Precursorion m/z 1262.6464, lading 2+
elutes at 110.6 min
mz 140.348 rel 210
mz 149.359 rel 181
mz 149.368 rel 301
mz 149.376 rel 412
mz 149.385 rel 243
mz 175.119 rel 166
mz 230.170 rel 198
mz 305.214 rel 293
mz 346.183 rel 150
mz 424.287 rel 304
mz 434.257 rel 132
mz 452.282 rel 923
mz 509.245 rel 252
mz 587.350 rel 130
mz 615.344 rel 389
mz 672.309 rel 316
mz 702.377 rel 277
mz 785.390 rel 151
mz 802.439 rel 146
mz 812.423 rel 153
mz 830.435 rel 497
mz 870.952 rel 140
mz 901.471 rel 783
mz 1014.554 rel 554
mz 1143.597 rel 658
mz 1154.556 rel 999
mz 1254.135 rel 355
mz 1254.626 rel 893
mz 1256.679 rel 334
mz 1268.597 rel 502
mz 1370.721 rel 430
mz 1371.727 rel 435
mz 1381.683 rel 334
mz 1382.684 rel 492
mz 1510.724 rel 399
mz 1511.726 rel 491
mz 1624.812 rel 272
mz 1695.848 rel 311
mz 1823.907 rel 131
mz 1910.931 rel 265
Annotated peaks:
  175.12 y1
  346.18 y3
  509.25 y4
  672.31 y5
  785.39 y6
  1154.56 y10
  1268.60 y11
  1381.68 y12
  1510.72 y13
  452.28 b1
  615.34 b2
  702.38 b3
  830.44 b4
  901.47 b5
  1014.55 b6
  1143.60 b7
  1256.68 b8
  1370.72 b9
  424.29 a1
  587.35 a2
  802.44 a4
  1254.14 precursor-NH3^2
  305.21 whole tag
  1254.63 precursor-NH3^2 13C
  1371.73 b9 13C
  1382.68 y12 13C
  1511.73 y13 13C
Candidates:
1. [TMTpro]-FYSQAIELNPSNAIYYGNR (confidence 99%)
Modified residues: a TMTpro tag on the N-terminus
Mass error: +2.5 ppm
Intensity explained: 80%
Bonds covered: 14 of 18
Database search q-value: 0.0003
From protein: Serine/threonine-protein phosphatase 5 (PPP5C, P53041)
Order not fixed by the main ion series: P10-A13, G17-N18

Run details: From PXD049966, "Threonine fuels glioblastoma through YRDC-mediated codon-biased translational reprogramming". The sample analysed here came from Homo sapiens. The protein sample was treated with trypsin for digestion. Instrument used: Orbitrap Fusion Lumos. Fragmentation used: HCD.